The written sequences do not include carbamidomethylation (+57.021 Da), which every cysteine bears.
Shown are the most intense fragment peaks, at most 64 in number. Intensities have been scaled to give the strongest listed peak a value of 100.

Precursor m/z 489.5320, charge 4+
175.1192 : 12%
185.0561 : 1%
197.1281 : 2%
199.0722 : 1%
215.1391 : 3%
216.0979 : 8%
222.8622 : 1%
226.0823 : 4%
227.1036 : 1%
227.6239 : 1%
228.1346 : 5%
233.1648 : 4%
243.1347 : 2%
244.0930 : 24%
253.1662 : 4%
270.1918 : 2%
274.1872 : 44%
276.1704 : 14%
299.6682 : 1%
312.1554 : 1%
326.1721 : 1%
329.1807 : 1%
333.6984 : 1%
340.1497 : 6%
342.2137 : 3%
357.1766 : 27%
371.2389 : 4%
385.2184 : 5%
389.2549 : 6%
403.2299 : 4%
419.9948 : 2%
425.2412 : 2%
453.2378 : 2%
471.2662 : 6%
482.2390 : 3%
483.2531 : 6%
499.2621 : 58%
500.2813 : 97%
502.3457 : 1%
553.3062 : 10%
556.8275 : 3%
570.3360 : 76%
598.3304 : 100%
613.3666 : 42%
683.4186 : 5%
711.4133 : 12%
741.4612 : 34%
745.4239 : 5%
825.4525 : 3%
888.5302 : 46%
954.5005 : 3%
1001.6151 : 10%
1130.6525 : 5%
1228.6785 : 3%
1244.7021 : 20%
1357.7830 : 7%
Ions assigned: 175.1192 is y1+ | 215.1391 is internal EL-CO | 216.0979 is internal NE-CO | 226.0823 is internal NE-H2O | 227.1036 is internal PE | 228.1346 is internal LN | 243.1347 is internal EL | 244.0930 is internal NE | 253.1662 is b2-NH3+ | 270.1918 is b2+ | 274.1872 is y2+ | 276.1704 is internal FK | 299.6682 is b5++ | 326.1721 is internal PEV | 357.1766 is internal LNE | 371.2389 is y6++ | 385.2184 is b3+ | 389.2549 is internal LFK | 403.2299 is y3+ | 471.2662 is a4+ | 482.2390 is b4-NH3+ | 483.2531 is y4-NH3+ | 499.2621 is b4+ | 500.2813 is y4+ | 556.8275 is y9-H2O++ | 570.3360 is a5+ | 598.3304 is b5+ | 613.3666 is y5+ | 683.4186 is a6+ | 711.4133 is b6+ | 741.4612 is y6+ | 825.4525 is b7+ | 888.5302 is y7+ | 954.5005 is b8+ | 1001.6151 is y8+ | 1130.6525 is y9+ | 1244.7021 is y10+ | 1357.7830 is y11+
Suggested sequence: LRDNVLNELFKIPEVR
Chance of being right: 0.99
Modified residues: none | Formula: C88H147N25O25 | Precursor mass error: -0.6 ppm | Cleavages seen: 14 of 15 | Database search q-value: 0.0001 | Protein: Putative transcriptional regulator, AsnC family (NVIE_024360, A0A060HT92) | Protein positions: 78-93 | Stretches of unproven order: L1-R2

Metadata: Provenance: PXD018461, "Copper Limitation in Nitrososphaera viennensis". Species: Nitrososphaera viennensis EN76. Sample conditions: strain: EN76; material: cells; treatment: copper limitation (TETA chelator); time: 13 days; extract: TRIzol protein extract. The proteins underwent trypsin digestion. Acquisition instrument: Q Exactive Plus. The software merged each recognised isotope cluster into one peak at charge 1.